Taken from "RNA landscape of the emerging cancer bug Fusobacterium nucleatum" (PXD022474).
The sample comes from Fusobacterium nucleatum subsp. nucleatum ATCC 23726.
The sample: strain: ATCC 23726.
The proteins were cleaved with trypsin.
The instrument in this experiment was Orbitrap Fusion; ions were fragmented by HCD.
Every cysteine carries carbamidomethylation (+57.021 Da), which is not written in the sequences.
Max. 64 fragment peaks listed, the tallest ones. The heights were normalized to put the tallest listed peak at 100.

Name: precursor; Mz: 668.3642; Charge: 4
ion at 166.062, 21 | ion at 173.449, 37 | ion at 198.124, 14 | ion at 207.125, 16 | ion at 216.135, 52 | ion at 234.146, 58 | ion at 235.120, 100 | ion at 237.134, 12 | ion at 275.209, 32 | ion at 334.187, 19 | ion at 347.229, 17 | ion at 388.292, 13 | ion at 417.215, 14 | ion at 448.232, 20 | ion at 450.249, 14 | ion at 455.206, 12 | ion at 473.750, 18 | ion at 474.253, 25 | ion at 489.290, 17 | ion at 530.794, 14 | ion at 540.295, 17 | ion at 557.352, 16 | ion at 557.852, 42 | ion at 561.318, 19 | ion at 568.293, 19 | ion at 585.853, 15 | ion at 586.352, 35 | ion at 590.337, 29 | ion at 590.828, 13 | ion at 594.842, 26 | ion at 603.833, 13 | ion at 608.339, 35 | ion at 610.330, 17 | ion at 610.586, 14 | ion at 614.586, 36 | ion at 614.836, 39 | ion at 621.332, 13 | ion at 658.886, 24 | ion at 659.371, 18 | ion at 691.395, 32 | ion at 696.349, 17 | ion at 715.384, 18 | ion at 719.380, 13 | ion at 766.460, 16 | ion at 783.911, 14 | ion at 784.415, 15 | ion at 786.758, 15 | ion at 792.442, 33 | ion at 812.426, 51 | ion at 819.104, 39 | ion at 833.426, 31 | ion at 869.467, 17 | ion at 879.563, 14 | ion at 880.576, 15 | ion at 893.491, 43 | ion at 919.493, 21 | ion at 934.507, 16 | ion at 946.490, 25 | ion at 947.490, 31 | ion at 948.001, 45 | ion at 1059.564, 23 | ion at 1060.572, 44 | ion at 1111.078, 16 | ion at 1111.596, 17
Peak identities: 234.146 = y2; 347.229 = y3; 691.395 = y7; 792.442 = y8; 893.491 = y9; 608.339 = y12(2+); 715.384 = y14(2+); 783.911 = y15(2+); 812.426 = y16(2+); 919.493 = y18(2+); 948.001 = y19(2+); 786.758 = y23(3+); 819.104 = y24(3+); 216.135 = b2; 450.249 = b4; 934.507 = b9; 621.332 = b12(2+); 530.794 = y11-H2O(2+); 198.124 = b2-H2O; 719.380 = b14-H2O(2+); 334.187 = internal-PHV; 448.232 = internal-PHVN; 784.415 = y15(2+) iso1
Peptide: SKPHVNIGTIGHVDHGKTTTTAAISK
Chance of being right: 99%
PTMs: none | Molecular formula: C115H192N36O37 | Calculated monoisotopic mass: 2669.4249 Da | Matched intensity: 39% | Cleavages seen: 15 of 25 | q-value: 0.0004 | Protein: Elongation factor Tu (tuf, Q8R603) | Residues: 9-34 | Measured neutral mass: 2669.428 Da | Residues whose order the peaks leave open: S1-K2, V5-I7, V13-D14, H15-K17, T20-A23, S25-K26
Apparently also in the isolation window: YGPHIQHLLKK/2 at m/z 667.39, with 275.209 = y2; 388.292 = y3; 455.206 = b4; 696.349 = b6; 946.490 = b8